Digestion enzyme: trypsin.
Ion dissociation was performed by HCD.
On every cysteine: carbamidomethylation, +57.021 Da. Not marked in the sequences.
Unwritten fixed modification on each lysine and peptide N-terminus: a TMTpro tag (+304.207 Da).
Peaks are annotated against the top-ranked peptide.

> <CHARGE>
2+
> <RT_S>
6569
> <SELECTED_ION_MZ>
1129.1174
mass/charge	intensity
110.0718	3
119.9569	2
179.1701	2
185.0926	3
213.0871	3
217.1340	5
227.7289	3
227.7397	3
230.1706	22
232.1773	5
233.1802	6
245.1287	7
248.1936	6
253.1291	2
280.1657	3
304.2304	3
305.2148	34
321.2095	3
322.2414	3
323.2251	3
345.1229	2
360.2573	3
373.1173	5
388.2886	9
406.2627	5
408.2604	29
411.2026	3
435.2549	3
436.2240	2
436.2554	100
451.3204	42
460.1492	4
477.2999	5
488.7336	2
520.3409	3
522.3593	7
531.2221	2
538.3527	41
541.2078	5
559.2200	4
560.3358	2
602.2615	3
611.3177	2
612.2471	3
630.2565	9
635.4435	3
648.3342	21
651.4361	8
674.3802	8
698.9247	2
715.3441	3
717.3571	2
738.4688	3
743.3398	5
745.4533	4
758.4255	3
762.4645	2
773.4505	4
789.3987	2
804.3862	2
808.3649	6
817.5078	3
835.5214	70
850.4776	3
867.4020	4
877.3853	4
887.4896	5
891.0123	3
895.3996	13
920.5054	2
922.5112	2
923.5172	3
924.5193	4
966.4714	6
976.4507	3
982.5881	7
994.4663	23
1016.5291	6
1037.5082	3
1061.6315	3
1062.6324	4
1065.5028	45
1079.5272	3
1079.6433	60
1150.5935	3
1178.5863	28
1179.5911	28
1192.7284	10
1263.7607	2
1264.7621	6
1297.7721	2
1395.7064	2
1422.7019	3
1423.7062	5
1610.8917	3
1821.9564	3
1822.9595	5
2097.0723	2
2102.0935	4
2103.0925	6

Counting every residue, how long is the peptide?
The peptide is 15 residues long.

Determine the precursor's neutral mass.
2256.220 Da [(m/z − 1.00728) × 2].

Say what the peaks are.
185.0926 (int(PS)), 213.0871 (int(PD)), 217.1340 (int(PF-CO)), 245.1287 (int(PF)), 305.2148 (intact tag), 373.1173 (int(PDC)), 408.2604 (a1), 436.2554 (b1), 451.3204 (y1), 460.1492 (int(PDCS)), 520.3409 (y2-H2O), 538.3527 (y2), 559.2200 (int(PDCSV)), 630.2565 (int(PDCSVA)), 648.3342 (b3), 651.4361 (y3), 738.4688 (y4), 808.3649 (b4), 817.5078 (y5-H2O), 835.5214 (y5), 867.4020 (a5), 877.3853 (b5-H2O), 895.3996 (b5), 966.4714 (a6), 976.4507 (b6-H2O), 982.5881 (y6), 994.4663 (b6), 1037.5082 (a7), 1061.6315 (y7-H2O), 1065.5028 (b7), 1079.6433 (y7), 1150.5935 (a8), 1178.5863 (b8), 1179.5911 (b8 iso1), 1192.7284 (y8), 1263.7607 (y9), 1422.7019 (b10), 1423.7062 (b10 iso1)

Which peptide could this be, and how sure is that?
MPDCSVALPFPSISK - confident, 99%

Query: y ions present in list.
y1, y2, y3, y4, y5, y6, y7, y8 and y9.

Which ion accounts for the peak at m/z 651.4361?
m/z 651.4361 represents y3, namely the last 3 residues (ISK), charge 1+.

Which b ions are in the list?
b1, b3, b4, b5, b6, b7, b8 and b10.